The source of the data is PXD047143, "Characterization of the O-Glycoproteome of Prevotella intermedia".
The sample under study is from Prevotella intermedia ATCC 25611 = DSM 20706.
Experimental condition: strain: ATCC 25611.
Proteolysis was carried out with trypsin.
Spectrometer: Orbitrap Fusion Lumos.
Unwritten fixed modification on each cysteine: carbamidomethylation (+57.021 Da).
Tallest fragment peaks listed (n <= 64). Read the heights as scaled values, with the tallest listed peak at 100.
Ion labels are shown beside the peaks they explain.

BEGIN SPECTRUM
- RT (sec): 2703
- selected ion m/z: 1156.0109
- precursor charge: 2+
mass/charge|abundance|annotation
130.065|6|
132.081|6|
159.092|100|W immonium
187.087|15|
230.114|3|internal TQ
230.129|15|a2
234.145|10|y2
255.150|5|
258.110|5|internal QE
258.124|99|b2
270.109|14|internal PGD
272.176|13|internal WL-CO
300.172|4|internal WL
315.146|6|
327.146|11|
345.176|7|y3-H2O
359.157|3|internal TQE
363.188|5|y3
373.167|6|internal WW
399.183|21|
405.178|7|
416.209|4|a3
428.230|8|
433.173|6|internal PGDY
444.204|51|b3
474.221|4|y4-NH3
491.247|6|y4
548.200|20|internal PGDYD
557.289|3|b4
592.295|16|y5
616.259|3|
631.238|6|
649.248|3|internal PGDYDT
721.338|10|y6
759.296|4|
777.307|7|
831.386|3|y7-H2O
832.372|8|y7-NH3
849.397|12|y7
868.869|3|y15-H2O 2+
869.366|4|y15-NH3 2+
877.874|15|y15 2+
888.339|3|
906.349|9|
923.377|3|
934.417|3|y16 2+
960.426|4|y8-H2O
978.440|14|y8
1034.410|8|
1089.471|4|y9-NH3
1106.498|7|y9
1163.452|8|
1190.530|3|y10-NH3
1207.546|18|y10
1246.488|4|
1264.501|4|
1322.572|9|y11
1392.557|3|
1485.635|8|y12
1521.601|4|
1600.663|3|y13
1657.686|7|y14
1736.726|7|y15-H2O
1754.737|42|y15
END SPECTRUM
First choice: AWWLPGDYDTQEQETQESK (very high)
Formula: C102H143N25O37; Calculated monoisotopic mass: 2310.0077 Da; Intensity explained: 79%; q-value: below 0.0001; Neutral mass: 2310.007 Da; Order not fixed by the main ion series: A1-W2, S18-K19